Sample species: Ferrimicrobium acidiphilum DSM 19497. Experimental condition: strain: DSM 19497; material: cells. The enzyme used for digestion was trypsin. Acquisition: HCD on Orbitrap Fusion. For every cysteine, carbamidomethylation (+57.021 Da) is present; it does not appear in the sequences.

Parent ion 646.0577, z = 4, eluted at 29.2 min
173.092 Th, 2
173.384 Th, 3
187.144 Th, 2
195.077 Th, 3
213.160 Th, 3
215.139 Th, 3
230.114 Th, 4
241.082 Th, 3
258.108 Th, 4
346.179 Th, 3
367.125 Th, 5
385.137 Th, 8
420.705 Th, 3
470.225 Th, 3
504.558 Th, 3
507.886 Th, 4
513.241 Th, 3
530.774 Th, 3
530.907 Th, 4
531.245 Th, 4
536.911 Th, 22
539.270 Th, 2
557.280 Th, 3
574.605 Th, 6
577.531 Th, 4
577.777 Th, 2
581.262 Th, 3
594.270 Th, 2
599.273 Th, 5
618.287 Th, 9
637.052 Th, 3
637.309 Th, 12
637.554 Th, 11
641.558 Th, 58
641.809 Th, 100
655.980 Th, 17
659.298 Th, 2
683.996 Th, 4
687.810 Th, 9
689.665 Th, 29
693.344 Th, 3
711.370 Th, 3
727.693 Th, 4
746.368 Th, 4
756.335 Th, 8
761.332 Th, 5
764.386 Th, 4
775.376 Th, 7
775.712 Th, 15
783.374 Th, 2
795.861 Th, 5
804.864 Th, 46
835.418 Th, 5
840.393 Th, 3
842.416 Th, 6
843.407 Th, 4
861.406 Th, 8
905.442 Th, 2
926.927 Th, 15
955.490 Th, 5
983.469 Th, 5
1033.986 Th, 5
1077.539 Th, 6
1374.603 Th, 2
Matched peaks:
- 641.809: prec-17^4
- 641.558: prec-18^4
- 804.864: y15^2
- 689.665: y19^3
- 536.911: y15^3
- 655.980: y18^3
- 775.712: y22^3 isotope
- 926.927: y17^2
- 618.287: y17^3
- 687.810: y13^2
- 861.406: y16^2
- 756.335: y14^2
- 385.137: b4-17
- 775.376: y22^3
- 574.605: y16^3
- 842.416: b8-18
- 1033.986: y19^2
- 955.490: b9-18
- 599.273: b6-17
- 795.861: y15-18^2
- 983.469: y18^2
- 230.114: a2
- 746.368: y21^3
- 258.108: b2
- 346.179: TLM internal
- 557.280: y5
- 504.558: y14^3
- 840.393: y8
- 420.705: y8^2
- 513.241: y10^2
- 711.370: b7-18
- 241.082: b2-17
- 215.139: LT internal
- 539.270: y5-18
- 187.144: LT-28 internal
- 783.374: y7
- 659.298: y12^2
- 1374.603: y13
Sequences that fit:
* QESGLTLMLPHGYEGQGPEHSSAR, firm, 99%
Modifications: none
Formula: C109H169N33O38S
Calculated mass: 2580.2027 Da
Share of listed intensity explained: 80%
Cleavages seen: 14 of 23
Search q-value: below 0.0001
Protein: Multifunctional 2-oxoglutarate metabolism enzyme (kgd, A0A0D8FS52)
Location: 1060-1083
Protein's organism: Ferrimicrobium acidiphilum
Observed mass: 2580.202 Da
Further peaks fit a co-eluting peptide: VLELAAVTDSSGK (2+, m/z 645.35): b2 213.160, y6 594.270, y7 693.344, y9 835.418, y11 1077.539